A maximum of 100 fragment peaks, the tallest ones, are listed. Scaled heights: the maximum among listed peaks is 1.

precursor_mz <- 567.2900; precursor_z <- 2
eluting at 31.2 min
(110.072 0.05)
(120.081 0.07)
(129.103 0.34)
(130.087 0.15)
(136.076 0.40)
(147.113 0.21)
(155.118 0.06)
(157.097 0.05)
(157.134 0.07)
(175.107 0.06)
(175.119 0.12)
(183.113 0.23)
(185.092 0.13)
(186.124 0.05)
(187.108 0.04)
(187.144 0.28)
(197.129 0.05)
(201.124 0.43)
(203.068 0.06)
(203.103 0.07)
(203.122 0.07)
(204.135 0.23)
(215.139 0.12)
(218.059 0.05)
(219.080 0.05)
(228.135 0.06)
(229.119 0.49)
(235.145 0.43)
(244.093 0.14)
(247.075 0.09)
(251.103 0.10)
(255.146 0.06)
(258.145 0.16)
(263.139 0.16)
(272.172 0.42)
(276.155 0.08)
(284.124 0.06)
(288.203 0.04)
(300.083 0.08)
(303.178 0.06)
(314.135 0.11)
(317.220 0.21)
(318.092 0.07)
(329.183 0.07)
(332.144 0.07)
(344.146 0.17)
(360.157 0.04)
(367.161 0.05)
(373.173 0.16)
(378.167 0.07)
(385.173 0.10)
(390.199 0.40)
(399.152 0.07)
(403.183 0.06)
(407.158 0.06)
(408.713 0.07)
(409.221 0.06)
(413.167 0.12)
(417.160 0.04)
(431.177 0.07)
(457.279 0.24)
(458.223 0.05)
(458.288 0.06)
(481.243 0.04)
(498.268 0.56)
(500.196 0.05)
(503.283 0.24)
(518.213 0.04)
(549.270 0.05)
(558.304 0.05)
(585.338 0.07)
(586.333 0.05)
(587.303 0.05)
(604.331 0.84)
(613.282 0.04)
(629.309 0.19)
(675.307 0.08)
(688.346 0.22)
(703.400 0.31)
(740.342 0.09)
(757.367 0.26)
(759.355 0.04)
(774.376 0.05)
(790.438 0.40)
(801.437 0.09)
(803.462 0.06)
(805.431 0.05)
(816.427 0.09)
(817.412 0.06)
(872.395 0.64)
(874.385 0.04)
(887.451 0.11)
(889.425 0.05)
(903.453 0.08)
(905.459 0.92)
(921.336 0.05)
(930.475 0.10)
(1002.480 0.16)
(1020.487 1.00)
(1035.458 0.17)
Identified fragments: 147.113 y1+ +K, 276.155 y2+ +E, 390.199 y3+ +N, 503.283 y4+ +L, 604.331 y5+ +T, 703.400 y6+ +V, 790.438 y7+ +S, 905.459 y8+ +D, 1020.487 y9+ +N[Deamidated], 229.119 b2+ +IN[Deamidated], 344.146 b3+ +D, 431.177 b4+ +S, 129.103 y1-H2O+, 130.087 y1-NH3+, 258.145 y2-H2O+, 373.173 y3-NH3+, 587.303 y5-NH3+, 887.451 y8-H2O+, 1002.480 y9-H2O+, 413.167 b4-H2O+, 613.282 b6-H2O+, 201.124 a2+, 403.183 a4+, 187.108 int SV, 187.144 int TL-CO, 197.129 int TL-H2O, 203.068 int DS, 215.139 int TL, 228.135 int LN, 244.093 int NE, 300.083 int N[Deamidated]DS-H2O, 318.092 int N[Deamidated]DS, 329.183 int TLN, 417.160 int N[Deamidated]DSV, 458.223 int TLNE
Interpretation: IN[Deamidated]DSVTLNEK
Assignment confidence: confident
Other contenders: none in contention
PTMs: deamidation on N2; Elemental formula: C47H80N12O20; Monoisotopic mass: 1132.5612 Da; Precursor mass error: +3.8 ppm; Share of listed intensity explained: 51%; Backbone bonds with an ion: 9 of 9; Source protein: Anthrax toxin receptor 1 (ANTXR1, Q9H6X2); Measured neutral mass: 1132.565 Da; Residues whose order the peaks leave open: none

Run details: The material is from Homo sapiens. The peptides come from proteins digested with trypsin. Fragmentation = HCD.